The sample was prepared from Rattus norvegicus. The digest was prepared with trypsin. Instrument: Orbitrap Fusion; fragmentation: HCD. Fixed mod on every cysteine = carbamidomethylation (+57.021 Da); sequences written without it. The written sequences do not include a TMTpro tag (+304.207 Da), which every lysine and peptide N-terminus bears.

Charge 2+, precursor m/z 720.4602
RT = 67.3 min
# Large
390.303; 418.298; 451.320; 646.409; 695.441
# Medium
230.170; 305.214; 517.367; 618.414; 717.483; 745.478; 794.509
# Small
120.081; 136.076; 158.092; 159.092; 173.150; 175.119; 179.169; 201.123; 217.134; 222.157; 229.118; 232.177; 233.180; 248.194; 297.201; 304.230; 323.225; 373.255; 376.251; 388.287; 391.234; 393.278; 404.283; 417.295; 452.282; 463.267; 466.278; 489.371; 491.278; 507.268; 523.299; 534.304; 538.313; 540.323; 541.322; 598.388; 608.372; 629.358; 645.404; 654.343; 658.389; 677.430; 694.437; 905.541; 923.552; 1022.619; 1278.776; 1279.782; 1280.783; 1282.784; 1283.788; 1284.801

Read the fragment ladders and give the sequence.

Precursor m/z 720.4602 at 2+ works out to 1438.906 Da neutral mass.

Reading from the C-terminal end, the y series starts at water plus a proton (19.018):
y1 451.320: +432.302 = K(+304.21)
y2 598.388: +147.068 = F
y3 695.441: +97.053 = P
y4 794.509: +99.068 = V
y5 923.552: +129.043 = E
y6 1022.619: +99.067 = V
Beyond the last y ion, up to the whole peptide (MH+): 417.29 = L/I with the terminal +304.21

The b ladder begins at 1.007 (a proton) and is read from the N-terminus:
b1 418.298: +417.291 = L/I with the terminal +304.21
b2 517.367: +99.069 = V
b3 646.409: +129.042 = E
b4 745.478: +99.069 = V
From the final b ion to the whole peptide (MH+ minus water): 676.42 = unidentified residues

For the matched peptide, IVEVPFK, the calculated mass is 1438.904 Da. Note that the steps do not separate L from I.

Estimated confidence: 99%
Peak annotations: F immonium = 120.08; int(VE-CO) = 201.12; int(VE) = 229.12; tag ion = 305.21; a1 = 390.30; b1 = 418.30; y1 = 451.32; a2 = 489.37; b2 = 517.37; y2 = 598.39; a3 = 618.41; b3 = 646.41; y3-H2O = 677.43; y3 = 695.44; a4 = 717.48; b4 = 745.48; y4 = 794.51; y5-H2O = 905.54; y5 = 923.55; y6 = 1022.62